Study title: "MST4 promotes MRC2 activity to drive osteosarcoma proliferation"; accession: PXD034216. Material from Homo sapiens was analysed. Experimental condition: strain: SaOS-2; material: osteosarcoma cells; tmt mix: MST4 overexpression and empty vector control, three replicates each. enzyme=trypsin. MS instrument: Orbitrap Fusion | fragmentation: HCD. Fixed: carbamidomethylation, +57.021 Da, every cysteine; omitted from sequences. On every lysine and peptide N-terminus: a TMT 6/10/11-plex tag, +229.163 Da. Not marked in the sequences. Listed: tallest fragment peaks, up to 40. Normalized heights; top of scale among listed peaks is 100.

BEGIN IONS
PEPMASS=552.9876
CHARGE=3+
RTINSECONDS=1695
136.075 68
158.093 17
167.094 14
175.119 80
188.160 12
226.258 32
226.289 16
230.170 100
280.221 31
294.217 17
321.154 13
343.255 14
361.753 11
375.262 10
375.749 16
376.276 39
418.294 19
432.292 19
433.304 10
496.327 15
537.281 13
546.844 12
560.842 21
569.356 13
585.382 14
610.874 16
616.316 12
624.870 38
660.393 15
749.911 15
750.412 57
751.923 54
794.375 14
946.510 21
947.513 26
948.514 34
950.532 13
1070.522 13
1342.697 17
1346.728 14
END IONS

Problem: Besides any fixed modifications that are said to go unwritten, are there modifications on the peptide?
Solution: No, none to report.

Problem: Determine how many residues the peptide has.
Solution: The peptide is 9 residues long.

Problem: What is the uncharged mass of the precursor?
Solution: Mass (neutral) 1655.941 Da, computed as (m/z − 1.00728) × 3.

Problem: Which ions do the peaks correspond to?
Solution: 175.12 = y1 +R, 537.28 = y4 +QAY, 794.38 = y6 +QE, 1070.52 = y8 +YL, 294.22 = b1++ +K, 375.75 = b2++ +Y, 432.29 = b3++ +L, 496.33 = b4++ +Q, 560.84 = b5++ +E, 624.87 = b6++ +Q, 660.39 = b7++ +A, 158.09 = y1-NH3, 321.15 = y2-NH3, 136.08 = Y immonium, 230.17 = tag ion

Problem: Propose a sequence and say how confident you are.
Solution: KYLQEQAYR
Estimated confidence: near certain, 99%